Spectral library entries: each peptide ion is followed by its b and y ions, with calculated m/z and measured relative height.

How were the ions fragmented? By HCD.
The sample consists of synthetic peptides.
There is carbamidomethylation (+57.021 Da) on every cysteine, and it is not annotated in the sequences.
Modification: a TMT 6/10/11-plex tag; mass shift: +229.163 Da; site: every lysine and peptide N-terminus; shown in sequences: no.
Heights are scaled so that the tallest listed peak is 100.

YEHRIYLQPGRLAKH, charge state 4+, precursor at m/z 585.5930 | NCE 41
[156.077,100.0] (y1)
[257.171,3.0] (y2^2)
[292.690,4.0] (y3^2)
[330.171,6.0] (b3^2)
[349.232,3.0] (y4^2)
[393.234,19.0] (b1)
[408.222,20.0] (b4^2)
[427.282,3.0] (y5^2)
[444.914,3.0] (b8^3)
[464.764,5.0] (b5^2)
[504.319,18.0] (y7^2)
[513.335,13.0] (y2)
[522.276,59.0] (b2)
[546.295,13.0] (b6^2)
[548.305,6.0] (b11^3)
[561.012,20.0] (y12^3)
[568.349,7.0] (y8^2)
[584.372,13.0] (y3)
[602.837,11.0] (b7^2)
[606.699,17.0] (y13^3)
[624.891,12.0] (y9^2)
[659.335,11.0] (b3)
[666.867,25.0] (b8^2)
[697.456,8.0] (y4)
[706.422,19.0] (y10^2)
[743.904,7.0] (b10^2)
[762.964,18.0] (y11^2)
[853.557,4.0] (y5)
[914.015,4.0] (b13^2)
[1007.631,4.0] (y7)

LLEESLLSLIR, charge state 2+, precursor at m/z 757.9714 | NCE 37
[175.119,93.0] (y1)
[288.203,8.0] (y2)
[343.254,98.0] (b1)
[401.287,6.0] (y3)
[456.338,39.0] (b2)
[488.319,12.0] (y4)
[585.381,38.0] (b3)
[601.403,9.0] (y5)
[714.424,30.0] (b4)
[801.456,61.0] (b5)
[914.540,65.0] (b6)
[930.562,45.0] (y8)
[1027.624,37.0] (b7)
[1059.604,56.0] (y9)
[1114.656,38.0] (b8)
[1172.688,100.0] (y10)
[1227.740,6.0] (b9)

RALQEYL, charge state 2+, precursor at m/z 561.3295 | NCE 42
[132.102,26.0] (y1)
[295.165,22.0] (y2)
[349.729,59.0] (b4^2)
[386.271,14.0] (b1)
[414.250,100.0] (b5^2)
[457.308,7.0] (b2)
[495.782,15.0] (b6^2)
[570.393,28.0] (b3)
[698.451,19.0] (b4)
[827.494,24.0] (b5)
[990.557,1.0] (b6)